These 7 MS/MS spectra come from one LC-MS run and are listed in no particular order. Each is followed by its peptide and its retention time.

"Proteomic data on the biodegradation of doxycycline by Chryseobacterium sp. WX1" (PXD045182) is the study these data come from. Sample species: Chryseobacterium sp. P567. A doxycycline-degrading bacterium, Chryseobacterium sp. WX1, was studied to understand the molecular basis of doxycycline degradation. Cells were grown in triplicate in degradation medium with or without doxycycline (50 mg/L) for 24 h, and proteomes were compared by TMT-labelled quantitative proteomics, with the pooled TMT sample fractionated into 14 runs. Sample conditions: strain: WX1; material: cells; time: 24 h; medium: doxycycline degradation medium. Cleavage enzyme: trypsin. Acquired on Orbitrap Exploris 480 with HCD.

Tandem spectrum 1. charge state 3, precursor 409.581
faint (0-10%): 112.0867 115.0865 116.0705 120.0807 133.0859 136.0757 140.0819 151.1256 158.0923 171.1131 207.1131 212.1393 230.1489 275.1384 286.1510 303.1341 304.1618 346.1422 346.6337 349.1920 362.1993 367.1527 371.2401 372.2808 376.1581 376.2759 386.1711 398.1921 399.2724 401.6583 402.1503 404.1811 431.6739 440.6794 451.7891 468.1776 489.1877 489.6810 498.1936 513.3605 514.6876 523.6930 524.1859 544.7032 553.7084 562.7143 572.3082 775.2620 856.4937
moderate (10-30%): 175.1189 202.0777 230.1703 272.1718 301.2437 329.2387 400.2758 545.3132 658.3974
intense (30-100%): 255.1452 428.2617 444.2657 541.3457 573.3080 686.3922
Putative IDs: {"(tmt)-VDEILGVPR": "very strong"}
Fragment assignments:
175.1189: y1+
272.1718: y2+
371.2401: y3+
428.2617: y4+
541.3457: y5+
329.2387: b1+
444.2657: b2+
573.3080: b3+
686.3922: b4+
856.4937: b6+
158.0923: y1-NH3+
255.1452: y2-NH3+
301.2437: a1+
545.3132: a3+
658.3974: a4+
171.1131: internal LG
112.0867: R-NH3 immonium
230.1703: whole tag
Eluted at 33.9 min

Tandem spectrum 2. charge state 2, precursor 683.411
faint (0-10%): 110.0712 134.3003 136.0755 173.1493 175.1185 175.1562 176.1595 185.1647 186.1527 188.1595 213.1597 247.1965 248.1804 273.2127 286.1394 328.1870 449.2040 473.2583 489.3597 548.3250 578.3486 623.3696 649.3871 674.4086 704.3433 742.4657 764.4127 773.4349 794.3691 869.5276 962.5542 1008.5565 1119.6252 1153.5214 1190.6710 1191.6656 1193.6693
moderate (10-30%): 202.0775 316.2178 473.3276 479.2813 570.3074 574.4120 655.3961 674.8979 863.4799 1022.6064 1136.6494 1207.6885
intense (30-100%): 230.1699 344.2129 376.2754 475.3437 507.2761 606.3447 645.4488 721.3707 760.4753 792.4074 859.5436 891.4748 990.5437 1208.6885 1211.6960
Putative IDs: {"(tmt)-NYVDAVVK(tmt)": "very strong"}
Fragment assignments:
376.2754: y1+
475.3437: y2+
574.4120: y3+
645.4488: y4+
760.4753: y5+
859.5436: y6+
1022.6064: y7+
344.2129: b1+
507.2761: b2+
606.3447: b3+
721.3707: b4+
792.4074: b5+
891.4748: b6+
990.5437: b7+
742.4657: y5-H2O+
704.3433: b4-NH3+
316.2178: a1+
479.2813: a2+
578.3486: a3+
764.4127: a5+
863.4799: a6+
962.5542: a7+
674.4086: prec-H2O++
674.8979: prec-NH3++
286.1394: internal VDA
449.2040: internal YVDA
136.0755: Y immonium
230.1699: whole tag
Eluted at 28.8 min

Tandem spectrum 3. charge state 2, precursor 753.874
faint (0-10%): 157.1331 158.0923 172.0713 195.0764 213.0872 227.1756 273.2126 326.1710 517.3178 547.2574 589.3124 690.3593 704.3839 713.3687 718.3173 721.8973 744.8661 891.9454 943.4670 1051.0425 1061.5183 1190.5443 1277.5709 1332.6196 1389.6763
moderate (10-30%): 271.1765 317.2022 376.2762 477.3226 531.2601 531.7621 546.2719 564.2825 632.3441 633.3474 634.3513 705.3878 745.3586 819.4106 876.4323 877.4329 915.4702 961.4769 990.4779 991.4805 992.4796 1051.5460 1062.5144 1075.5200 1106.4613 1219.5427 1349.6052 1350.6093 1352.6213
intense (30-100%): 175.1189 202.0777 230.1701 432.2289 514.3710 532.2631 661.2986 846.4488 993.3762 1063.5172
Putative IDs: {"(tmt)-SDNN(deam)GC(cam)DILLR": "very strong"}
Fragment assignments:
175.1189: y1+
514.3710: y4+
846.4488: y7+
961.4769: y8+
1075.5200: y9+
1190.5443: y10+
317.2022: b1+
432.2289: b2+
546.2719: b3+
661.2986: b4+
718.3173: b5+
993.3762: b7+
1106.4613: b8+
1219.5427: b9+
1332.6196: b10+
158.0923: y1-NH3+
271.1765: y2-NH3+
943.4670: y8-H2O+
744.8661: prec-H2O++
745.3586: prec-NH3++
227.1756: internal IL
230.1701: whole tag
Eluted at 26.8 min

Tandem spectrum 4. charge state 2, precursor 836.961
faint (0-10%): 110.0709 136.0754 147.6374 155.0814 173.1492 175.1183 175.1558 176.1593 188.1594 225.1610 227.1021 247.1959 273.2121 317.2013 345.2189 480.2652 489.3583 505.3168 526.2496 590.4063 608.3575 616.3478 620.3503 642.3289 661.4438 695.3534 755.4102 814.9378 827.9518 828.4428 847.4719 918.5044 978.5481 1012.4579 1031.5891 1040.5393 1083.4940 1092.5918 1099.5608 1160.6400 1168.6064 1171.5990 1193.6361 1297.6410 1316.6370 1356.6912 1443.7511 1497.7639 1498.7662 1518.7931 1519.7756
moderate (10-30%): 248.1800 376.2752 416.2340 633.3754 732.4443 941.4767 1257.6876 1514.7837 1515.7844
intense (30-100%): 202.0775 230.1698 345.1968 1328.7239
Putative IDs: {"(tmt)-N(deam)APELADVQEK(tmt)": "very strong"}
Fragment assignments:
376.2752: y1+
505.3168: y2+
633.3754: y3+
732.4443: y4+
847.4719: y5+
918.5044: y6+
1031.5891: y7+
1160.6400: y8+
1257.6876: y9+
1328.7239: y10+
345.1968: b1+
416.2340: b2+
642.3289: b4+
755.4102: b5+
941.4767: b7+
1040.5393: b8+
1168.6064: b9+
1297.6410: b10+
616.3478: y3-NH3+
317.2013: a1+
827.9518: prec-H2O++
828.4428: prec-NH3++
227.1021: internal PE
526.2496: internal PELAD
230.1698: whole tag
Eluted at 28.0 min

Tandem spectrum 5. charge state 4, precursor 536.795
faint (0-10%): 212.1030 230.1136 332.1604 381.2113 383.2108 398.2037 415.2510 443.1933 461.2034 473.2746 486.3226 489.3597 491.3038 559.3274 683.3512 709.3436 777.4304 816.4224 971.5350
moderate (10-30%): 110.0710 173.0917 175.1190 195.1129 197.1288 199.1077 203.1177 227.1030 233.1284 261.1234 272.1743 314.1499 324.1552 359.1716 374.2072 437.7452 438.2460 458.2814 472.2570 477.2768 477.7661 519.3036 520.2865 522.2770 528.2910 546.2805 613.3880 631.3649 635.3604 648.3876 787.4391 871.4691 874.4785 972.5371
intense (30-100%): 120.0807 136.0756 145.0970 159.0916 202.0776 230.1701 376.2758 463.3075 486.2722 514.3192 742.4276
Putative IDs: {"TAWLTQPYLVPPEGQSK(tmt)": "very strong"}
Fragment assignments:
376.2758: y1+
463.3075: y2+
648.3876: y4+
777.4304: y5+
874.4785: y6+
437.7452: y6++
971.5350: y7+
486.2722: y7++
173.0917: b2+
359.1716: b3+
472.2570: b4+
631.3649: y4-NH3+
683.3512: b6-H2O+
145.0970: a2+
324.1552: internal PPE
374.2072: internal PYL
473.2746: internal PYLV
136.0756: Y immonium
159.0916: W immonium
230.1701: whole tag
Eluted at 36.6 min

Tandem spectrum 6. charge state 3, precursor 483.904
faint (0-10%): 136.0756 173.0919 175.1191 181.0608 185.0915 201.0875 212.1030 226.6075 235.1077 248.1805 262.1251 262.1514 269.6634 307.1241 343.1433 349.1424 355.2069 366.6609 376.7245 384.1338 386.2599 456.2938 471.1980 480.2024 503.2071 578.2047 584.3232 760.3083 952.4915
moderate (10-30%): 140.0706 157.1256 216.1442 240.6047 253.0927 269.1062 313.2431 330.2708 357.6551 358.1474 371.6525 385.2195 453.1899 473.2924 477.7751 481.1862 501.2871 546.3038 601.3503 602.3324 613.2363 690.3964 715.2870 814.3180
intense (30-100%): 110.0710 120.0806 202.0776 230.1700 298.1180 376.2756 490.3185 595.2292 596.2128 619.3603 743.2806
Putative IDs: {"QTMHDFAENK(tmt)": "very strong"}
Fragment assignments:
376.2756: y1+
490.3185: y2+
619.3603: y3+
690.3964: y4+
952.4915: y6+
613.2363: b5+
307.1241: b5++
760.3083: b6+
473.2924: y2-NH3+
601.3503: y3-H2O+
602.3324: y3-NH3+
212.1030: b2-H2O+
343.1433: b3-H2O+
480.2024: b4-H2O+
481.1862: b4-NH3+
240.6047: b4-H2O++
595.2292: b5-H2O+
596.2128: b5-NH3+
298.1180: b5-H2O++
743.2806: b6-NH3+
371.6525: b6-H2O++
814.3180: b7-NH3+
173.0919: internal AE-CO
201.0875: internal AE
253.0927: internal HD
269.1062: internal MH
384.1338: internal MHD
471.1980: internal HDFA
110.0710: H immonium
120.0806: F immonium
230.1700: whole tag
Eluted at 15.9 min

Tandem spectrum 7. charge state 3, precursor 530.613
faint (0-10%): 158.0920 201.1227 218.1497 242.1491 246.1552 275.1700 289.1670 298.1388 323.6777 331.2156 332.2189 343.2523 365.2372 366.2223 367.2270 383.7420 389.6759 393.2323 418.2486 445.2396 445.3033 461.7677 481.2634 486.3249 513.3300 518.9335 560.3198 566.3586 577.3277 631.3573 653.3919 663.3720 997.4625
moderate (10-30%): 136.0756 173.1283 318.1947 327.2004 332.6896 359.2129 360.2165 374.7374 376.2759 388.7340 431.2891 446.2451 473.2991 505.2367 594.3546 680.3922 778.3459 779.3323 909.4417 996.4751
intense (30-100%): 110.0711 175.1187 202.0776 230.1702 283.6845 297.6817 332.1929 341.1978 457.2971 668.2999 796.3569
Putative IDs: {"(tmt)-LNHSIQYSNER": "very strong"}
Fragment assignments:
175.1187: y1+
505.2367: y4+
668.2999: y5+
796.3569: y6+
909.4417: y7+
996.4751: y8+
343.2523: b1+
457.2971: b2+
594.3546: b3+
297.6817: b3++
341.1978: b4++
461.7677: b6++
158.0920: y1-NH3+
778.3459: y6-H2O+
779.3323: y6-NH3+
389.6759: y6-H2O++
577.3277: b3-NH3+
289.1670: b3-NH3++
663.3720: b4-H2O+
332.1929: b4-H2O++
388.7340: b5-H2O++
566.3586: a3+
173.1283: internal SI-CO
201.1227: internal SI
242.1491: internal IQ
110.0711: H immonium
136.0756: Y immonium
230.1702: whole tag
Eluted at 16.2 min